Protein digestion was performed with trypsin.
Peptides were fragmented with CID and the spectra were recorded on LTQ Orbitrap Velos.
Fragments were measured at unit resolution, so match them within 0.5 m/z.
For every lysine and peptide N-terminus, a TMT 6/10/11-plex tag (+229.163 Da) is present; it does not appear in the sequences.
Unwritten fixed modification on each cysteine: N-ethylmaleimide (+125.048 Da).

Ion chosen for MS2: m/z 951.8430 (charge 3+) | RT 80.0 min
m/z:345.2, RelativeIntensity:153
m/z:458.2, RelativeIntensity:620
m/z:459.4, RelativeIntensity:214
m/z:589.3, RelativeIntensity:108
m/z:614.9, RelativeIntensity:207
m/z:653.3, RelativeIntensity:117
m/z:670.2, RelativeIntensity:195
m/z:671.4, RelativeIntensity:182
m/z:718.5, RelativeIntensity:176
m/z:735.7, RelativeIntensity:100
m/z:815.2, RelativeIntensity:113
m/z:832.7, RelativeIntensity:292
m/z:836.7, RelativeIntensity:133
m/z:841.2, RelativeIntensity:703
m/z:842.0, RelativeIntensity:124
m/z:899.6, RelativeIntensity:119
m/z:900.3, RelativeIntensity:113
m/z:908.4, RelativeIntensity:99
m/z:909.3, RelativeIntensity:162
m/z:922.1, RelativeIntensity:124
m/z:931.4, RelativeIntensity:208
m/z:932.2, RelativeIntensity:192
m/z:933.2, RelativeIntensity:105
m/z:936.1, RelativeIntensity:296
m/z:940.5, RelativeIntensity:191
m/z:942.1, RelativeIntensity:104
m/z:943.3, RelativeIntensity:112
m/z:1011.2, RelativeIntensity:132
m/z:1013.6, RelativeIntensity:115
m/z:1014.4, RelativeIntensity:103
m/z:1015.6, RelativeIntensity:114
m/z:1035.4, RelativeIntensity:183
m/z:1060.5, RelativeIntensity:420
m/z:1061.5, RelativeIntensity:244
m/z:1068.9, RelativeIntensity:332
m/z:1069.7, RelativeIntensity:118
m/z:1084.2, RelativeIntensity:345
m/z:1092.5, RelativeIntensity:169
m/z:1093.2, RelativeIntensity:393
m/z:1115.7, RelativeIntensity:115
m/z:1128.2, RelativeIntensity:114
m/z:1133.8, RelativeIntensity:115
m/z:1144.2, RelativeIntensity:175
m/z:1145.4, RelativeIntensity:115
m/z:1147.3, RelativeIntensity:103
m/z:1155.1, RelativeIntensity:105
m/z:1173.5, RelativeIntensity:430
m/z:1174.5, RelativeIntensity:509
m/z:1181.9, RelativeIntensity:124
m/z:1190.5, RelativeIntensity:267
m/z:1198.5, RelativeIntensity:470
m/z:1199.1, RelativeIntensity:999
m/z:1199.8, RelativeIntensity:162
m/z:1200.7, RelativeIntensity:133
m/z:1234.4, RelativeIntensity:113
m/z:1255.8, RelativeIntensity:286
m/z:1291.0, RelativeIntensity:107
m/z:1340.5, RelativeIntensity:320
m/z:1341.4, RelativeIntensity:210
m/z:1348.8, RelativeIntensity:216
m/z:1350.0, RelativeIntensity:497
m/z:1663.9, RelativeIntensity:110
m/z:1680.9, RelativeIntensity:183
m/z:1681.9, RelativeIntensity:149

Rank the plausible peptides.
DLMENCIPNNQLSKPDALVR 0.99

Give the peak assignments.
b1 at 345.2 | y4 or b2 at 458.2 | b3 at 589.3 | y6-NH3 at 653.3 | y6 at 670.2 | y11 2+ at 735.7 | y13 2+ at 841.2 | b6 at 1060.5 | b6 isotope at 1061.5 | y16 2+ at 1068.9 | b14 2+ at 1092.5 | b7 at 1173.5 | y18 2+ or b16 2+ at 1198.5 | b17 2+ at 1234.4 | b18 2+ at 1291.0 | b19 2+ at 1340.5 | y13-NH3 at 1663.9 | y13 at 1680.9 | y13 isotope at 1681.9

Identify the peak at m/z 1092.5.
At m/z 1092.5 the ion is b14 2+, which denotes the first 14 residues (DLMENCIPNNQLSK), charge 2+.

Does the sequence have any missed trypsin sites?
It has none.